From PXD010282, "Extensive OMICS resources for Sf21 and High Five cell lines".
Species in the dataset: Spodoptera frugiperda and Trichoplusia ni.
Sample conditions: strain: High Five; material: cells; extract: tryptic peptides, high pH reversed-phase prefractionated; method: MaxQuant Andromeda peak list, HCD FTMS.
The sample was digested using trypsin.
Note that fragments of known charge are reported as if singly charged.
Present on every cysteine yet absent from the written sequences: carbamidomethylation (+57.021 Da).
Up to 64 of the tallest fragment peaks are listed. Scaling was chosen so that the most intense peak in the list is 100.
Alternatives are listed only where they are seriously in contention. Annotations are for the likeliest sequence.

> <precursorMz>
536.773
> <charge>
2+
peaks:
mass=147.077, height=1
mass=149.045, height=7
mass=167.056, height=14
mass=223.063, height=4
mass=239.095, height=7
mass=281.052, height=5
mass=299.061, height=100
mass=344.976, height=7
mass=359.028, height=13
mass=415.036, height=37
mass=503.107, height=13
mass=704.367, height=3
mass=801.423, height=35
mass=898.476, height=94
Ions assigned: 147.077 [a2], 704.367 [y6], 801.423 [y7], 898.476 [y8]
Peptide call: SSPPSNLSQR
Assignment confidence: very likely
Modified residues: none | Theoretical neutral mass: 1071.5309 Da | Share of listed intensity explained: 39% | Cleavages seen: 3 of 9 | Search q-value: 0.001 | Protein: Protein PRRC2C-like (LOC113493000, A0A7E5VE28) | Protein positions: 757-766 | Species: Trichoplusia ni | Neutral mass: 1071.531 Da